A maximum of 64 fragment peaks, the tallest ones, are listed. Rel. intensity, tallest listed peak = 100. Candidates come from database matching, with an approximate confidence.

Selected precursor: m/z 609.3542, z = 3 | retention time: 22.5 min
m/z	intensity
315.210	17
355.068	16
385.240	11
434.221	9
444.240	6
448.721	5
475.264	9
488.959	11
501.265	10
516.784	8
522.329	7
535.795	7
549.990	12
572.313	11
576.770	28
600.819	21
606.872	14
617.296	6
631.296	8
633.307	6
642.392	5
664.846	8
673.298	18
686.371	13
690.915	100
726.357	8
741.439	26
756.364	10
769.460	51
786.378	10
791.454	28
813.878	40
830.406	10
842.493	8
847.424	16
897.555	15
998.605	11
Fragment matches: y8 = 769.460; y9 +K = 897.555; y10 +T = 998.605; y12++ +TL = 606.872; y13++ +A = 642.392; y14++ +P = 690.915; y15++ +T = 741.439; y17++ +TT = 842.493
Ranking:
1) AATTTPATLTKPVGVNVGK: 90%
Modifications: none | Elemental formula: C80H140N22O26 | Calculated mass: 1825.0309 Da | Specificity: one end was not made by the enzyme | Stretches of unproven order: T8-L9, P12-K19

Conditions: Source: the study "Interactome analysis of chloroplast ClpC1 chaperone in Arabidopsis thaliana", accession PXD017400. Organism: Arabidopsis thaliana. Sample details: material: rosette leaf, StrepTactin affinity eluate. Digested with trypsin. The measurements were made on Q Exactive.